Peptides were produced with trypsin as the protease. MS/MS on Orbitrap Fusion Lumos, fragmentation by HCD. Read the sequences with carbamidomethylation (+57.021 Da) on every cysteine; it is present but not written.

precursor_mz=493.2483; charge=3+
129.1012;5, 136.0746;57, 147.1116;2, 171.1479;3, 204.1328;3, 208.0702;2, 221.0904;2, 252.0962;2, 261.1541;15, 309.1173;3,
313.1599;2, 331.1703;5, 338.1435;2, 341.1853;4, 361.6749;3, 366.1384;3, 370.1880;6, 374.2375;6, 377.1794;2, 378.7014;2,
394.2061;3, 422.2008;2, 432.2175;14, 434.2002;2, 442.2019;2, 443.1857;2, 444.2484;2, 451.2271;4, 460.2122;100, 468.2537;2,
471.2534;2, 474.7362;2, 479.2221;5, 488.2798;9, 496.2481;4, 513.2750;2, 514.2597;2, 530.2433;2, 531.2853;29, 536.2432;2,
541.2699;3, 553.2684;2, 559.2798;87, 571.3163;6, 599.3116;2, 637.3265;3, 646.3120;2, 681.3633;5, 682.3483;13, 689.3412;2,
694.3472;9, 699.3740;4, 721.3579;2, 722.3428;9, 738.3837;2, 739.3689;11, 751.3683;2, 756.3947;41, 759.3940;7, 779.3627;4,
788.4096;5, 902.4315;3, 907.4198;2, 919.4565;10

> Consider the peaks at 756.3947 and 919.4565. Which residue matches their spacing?
Gap: 163.0618 | Match: tyrosine (Y) | Residue mass: 163.0633

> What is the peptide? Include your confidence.
1. RSSEVYGQT(-h2o)NIGGK (90%)

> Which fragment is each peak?
460.2122	b4
559.2798	b5
136.0746	immonium Y
756.3947	y8
531.2853	a5
261.1541	y3
432.2175	a4
682.3483	y7-NH3
739.3689	y8-NH3
919.4565	y9
694.3472	a6
722.3428	b6
488.2798	y5
571.3163	y6
374.2375	y4
370.1880	y8-NH3++
331.1703	b3
129.1012	y1-H2O
681.3633	y7-H2O
779.3627	b7
699.3740	y7
341.1853	y7-H2O++
451.2271	y9-H2O++
902.4315	y9-NH3
204.1328	y2
541.2699	b5-H2O
361.6749	b6++
907.4198	b8
471.2534	y5-NH3
443.1857	b4-NH3
738.3837	y8-H2O
313.1599	b3-H2O
221.0904	int(YG)
751.3683	a7
378.7014	y8++
147.1116	y1
442.2019	b4-H2O

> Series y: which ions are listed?
y1, y2, y3, y4, y5, y6, y7, y8 and y9.

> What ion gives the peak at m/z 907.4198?
m/z 907.4198: b8, the first 8 residues (RSSEVYGQ), charge 1+.

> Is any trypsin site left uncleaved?
1, located after R1.

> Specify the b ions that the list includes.
b3, b4, b5, b6, b7 and b8.